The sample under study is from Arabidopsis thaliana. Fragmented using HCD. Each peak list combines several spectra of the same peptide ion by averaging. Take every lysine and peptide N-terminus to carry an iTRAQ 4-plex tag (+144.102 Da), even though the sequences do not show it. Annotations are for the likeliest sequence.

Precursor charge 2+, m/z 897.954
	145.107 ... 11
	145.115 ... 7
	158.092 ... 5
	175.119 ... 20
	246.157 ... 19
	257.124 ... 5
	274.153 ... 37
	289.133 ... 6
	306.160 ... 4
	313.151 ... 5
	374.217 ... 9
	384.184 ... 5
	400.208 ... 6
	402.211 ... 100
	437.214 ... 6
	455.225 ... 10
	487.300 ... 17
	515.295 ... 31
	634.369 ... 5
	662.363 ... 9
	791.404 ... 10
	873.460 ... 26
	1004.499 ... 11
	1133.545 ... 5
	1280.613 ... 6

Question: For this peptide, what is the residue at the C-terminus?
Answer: Arginine, symbol R.

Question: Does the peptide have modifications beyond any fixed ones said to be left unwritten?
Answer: No, none.

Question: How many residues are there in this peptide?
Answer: 15 residues in total.

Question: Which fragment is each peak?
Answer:
175.119 y1
306.160 y2
873.460 y9
1004.499 y10
1133.545 y11
1280.613 y12
274.153 b1
402.211 b2
515.295 b3
662.363 b4
791.404 b5
158.092 y1-17
289.133 y2-17
246.157 a1
374.217 a2
487.300 a3
634.369 a4
257.124 int(GGAA)
313.151 int(PTGG)
384.184 int(PTGGA)
455.225 int(PTGGAA)
145.107 intact tag

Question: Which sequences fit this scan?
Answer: EQIFEMPTGGAAIMR
P(correct): 0.99
Also possible: none found

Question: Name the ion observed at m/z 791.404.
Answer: Peak m/z 791.404 -> b5: the first 5 residues (EQIFE), charge 1+.

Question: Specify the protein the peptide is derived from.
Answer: Photosystem I reaction center subunit II-1, chloroplastic (psaD1, Q9S7H1), residues 107 to 121 (shared; other genes: 1).